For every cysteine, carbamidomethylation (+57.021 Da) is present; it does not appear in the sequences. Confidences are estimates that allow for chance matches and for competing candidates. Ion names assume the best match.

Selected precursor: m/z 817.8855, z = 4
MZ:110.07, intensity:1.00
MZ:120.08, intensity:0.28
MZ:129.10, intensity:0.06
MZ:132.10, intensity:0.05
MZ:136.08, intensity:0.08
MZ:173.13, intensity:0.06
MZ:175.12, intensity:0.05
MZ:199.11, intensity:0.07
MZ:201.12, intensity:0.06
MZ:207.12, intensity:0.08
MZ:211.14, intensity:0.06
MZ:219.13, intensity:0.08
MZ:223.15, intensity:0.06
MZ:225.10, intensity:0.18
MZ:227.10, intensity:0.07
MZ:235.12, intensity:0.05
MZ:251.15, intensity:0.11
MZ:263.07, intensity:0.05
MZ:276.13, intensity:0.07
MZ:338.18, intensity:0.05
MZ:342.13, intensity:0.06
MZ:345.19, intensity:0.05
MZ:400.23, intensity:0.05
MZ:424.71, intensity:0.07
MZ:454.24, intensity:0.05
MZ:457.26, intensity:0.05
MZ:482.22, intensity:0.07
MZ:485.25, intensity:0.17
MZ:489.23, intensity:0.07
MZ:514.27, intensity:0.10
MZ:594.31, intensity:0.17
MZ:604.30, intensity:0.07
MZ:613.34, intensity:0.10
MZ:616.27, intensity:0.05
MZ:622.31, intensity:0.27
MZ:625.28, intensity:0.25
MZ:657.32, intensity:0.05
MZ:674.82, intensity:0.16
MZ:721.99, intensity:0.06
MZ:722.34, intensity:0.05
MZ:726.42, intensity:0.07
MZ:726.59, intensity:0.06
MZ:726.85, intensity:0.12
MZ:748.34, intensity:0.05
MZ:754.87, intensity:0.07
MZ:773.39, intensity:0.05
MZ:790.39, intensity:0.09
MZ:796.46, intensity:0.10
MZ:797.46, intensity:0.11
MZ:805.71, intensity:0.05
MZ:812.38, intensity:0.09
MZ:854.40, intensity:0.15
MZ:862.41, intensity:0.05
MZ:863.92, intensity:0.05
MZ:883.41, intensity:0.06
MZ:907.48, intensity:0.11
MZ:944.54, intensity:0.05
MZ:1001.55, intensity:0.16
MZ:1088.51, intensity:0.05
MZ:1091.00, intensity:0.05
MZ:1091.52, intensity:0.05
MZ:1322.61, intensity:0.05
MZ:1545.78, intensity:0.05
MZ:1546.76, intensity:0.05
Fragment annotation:
imm. H	110.07
imm. F	120.08
y1	132.10
imm. Y	136.08
internal PE-CO	199.11
y2-H2O	201.12
internal HP-CO	207.12
internal PL	211.14
y2	219.13
b2	225.10
internal PE	227.10
internal HP	235.12
internal DM[Oxidation]	263.07
internal FQ	276.13
b3	338.18
internal PED	342.13
b7^2	424.71
a4	457.26
b8^2	482.22
b4	485.25
internal PLYD	489.23
a5	594.31
b5-H2O	604.30
b11-H2O^2	616.27
b5	622.31
b11^2	625.28
b12^2	674.82
b13^2	748.34
y7-CH4SO	790.39
b21^3	805.71
b14^2	812.38
y7	854.40
y9	1088.51
b19^2	1091.00
y11	1322.61
Peptide call: HSLFHPEDTGQVFQVSHSFPHPLYDM[Oxidation]SL (confidence 99%)
Calculated mass: 3267.5084 Da | Error: +1.4 ppm | Matched intensity: 68% | Species: Homo sapiens | Precursor neutral mass: 3267.513 Da

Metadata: The analysed material came from Homo sapiens. Experimental condition: material: urine; clinical group: healthy; extract: protein fraction (ultrafiltration retentate, digested); fraction: fraction 7-9; method: LC-MS/MS, Q Exactive. The peptide ions were fragmented by HCD.